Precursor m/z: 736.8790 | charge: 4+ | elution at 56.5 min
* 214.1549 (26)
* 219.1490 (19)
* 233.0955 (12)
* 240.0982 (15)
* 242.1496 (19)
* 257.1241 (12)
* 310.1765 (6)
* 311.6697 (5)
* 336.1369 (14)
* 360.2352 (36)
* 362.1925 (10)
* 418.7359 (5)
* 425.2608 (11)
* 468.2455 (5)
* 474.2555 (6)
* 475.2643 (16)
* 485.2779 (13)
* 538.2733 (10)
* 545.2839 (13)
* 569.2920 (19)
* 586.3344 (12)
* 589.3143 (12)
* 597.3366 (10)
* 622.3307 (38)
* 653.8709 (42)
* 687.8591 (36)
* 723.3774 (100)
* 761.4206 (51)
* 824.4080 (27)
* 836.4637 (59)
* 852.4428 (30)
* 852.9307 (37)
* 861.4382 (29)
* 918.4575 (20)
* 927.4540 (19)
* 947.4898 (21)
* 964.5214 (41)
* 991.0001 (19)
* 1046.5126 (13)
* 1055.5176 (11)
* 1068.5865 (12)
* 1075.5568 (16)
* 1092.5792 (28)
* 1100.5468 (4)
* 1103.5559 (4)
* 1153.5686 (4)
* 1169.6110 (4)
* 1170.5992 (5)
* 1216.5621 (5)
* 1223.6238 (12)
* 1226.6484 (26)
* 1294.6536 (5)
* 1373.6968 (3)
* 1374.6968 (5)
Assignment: QLFYKRPDFAQQQAMQQLTFDGKR
Probability correct: 0.90
Modified residues: none | Explained intensity: 55% | Cleavages seen: 10 of 23 | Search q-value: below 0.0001 | From protein: pre-mRNA 3' end processing protein WDR33 (Wdr33, Q8K4P0) | Protein positions: 24-47 | Measured neutral mass: 2943.487 Da
Matched peaks:
214.1549: a2
242.1496: b2
257.1241: internal QQ
311.6697: y5^2
360.2352: y3
362.1925: y6^2
418.7359: b6^2
474.2555: y8-17^2
475.2643: y4
538.2733: y9-17^2
589.3143: b9-18^2
622.3307: y5
723.3774: y6
852.4428: b14-18^2
852.9307: b14-17^2
861.4382: b14^2
918.4575: b15-17^2
947.4898: y8-17
964.5214: y8
991.0001: b16^2
1046.5126: b17-17^2
1075.5568: y9-17
1092.5792: y9
1153.5686: b19-17^2
1223.6238: y10
1294.6536: y11

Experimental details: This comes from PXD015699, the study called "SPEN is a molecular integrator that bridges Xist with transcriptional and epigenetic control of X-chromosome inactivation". Source organism: Mus musculus. Sample details: material: nuclear extract; extract: GFP-trap immunoprecipitate. The peptides come from proteins digested with trypsin. Spectra from Q Exactive HF-X, fragmentation method HCD.